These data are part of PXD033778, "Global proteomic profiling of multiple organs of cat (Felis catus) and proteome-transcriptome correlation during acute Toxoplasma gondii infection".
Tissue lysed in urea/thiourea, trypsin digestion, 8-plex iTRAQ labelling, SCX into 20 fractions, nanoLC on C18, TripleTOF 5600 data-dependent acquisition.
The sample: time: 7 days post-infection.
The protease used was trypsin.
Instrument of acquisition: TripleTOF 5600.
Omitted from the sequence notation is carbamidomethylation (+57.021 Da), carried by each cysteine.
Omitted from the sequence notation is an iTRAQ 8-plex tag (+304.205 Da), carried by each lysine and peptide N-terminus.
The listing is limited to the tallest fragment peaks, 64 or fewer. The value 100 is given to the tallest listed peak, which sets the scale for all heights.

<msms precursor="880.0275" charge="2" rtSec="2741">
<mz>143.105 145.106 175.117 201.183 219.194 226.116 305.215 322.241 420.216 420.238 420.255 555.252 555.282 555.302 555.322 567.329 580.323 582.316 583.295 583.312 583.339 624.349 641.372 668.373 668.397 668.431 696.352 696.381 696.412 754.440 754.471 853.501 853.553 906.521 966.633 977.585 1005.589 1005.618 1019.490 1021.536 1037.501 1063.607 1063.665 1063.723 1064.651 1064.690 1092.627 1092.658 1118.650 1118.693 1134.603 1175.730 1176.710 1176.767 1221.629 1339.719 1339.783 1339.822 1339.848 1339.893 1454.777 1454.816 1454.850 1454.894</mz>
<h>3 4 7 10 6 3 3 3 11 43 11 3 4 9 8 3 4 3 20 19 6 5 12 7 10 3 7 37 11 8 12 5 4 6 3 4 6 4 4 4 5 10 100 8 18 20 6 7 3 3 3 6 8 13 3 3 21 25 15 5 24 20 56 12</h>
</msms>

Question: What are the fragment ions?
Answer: 1063.665 [y10], 420.238 [b1], 696.381 [b3], 1339.822 [y12], 583.295 [b2], 1454.816 [b11-17], 1176.767 [y11], 754.471 [y7], 641.372 [y6], 668.397 [a3], 555.302 [a2], 175.117 [y1], 1005.589 [b6], 906.521 [b5], 624.349 [y6-17], 1118.693 [b7], 305.215 [cleaved tag], 567.329 [y5-17], 226.116 [int. PQ]

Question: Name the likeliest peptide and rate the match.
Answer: DYLPLVLGPQALR (99%)

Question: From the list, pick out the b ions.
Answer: b1, b2, b3, b5, b6 and b7.

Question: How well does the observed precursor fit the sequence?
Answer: Error in ppm: +3.3 (calculated m/z 880.0246).

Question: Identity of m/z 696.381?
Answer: At m/z 696.381 the ion is b3, which denotes the first 3 residues (DYL), charge 1+.